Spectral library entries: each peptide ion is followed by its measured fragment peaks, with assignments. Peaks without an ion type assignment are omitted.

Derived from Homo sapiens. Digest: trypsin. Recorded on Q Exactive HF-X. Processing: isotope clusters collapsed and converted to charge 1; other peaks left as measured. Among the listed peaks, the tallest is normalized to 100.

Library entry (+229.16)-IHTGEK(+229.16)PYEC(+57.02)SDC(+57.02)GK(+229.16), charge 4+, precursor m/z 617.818
(110.072 13) "H immonium",
(133.043 20) "C(cam) immonium",
(230.171 91) "cleaved tag",
(233.129 21) "int. PY-CO",
(240.661 8) "b2(2+)",
(261.124 13) "int. PY",
(315.260 12) "a1",
(343.255 26) "b1",
(376.277 24) "y1",
(390.167 9) "int. PYE",
(433.299 64) "y2",
(480.315 18) "b2",
(581.363 9) "b3",
(593.329 45) "y3",
(620.373 6) "b4-H2O",
(638.384 8) "b4",
(708.357 17) "y4",
(739.430 8) "a5",
(767.427 19) "b5",
(795.389 10) "y5",
(1096.692 24) "a6",
(1106.675 22) "b6-H2O",
(1124.686 100) "b6",
(1221.740 8) "b7",
(1356.808 23) "a8",
(1384.803 14) "b8",
(1485.852 11) "a9",
(1513.847 23) "b9"
Confidence: confident, 99%

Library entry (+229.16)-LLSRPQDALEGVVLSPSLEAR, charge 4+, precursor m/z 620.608
(102.055 9) "E immonium",
(175.119 25) "y1",
(230.171 56) "cleaved tag",
(246.157 30) "y2",
(343.255 14) "b1",
(375.200 10) "y3",
(488.285 9) "y4",
(575.316 30) "y5",
(672.370 100) "y6",
(759.402 49) "y7",
(872.486 26) "y8",
(1039.613 39) "b7",
(1110.650 25) "b8",
(1195.740 14) "a9",
(1223.735 41) "b9"
Confidence: confident, 99%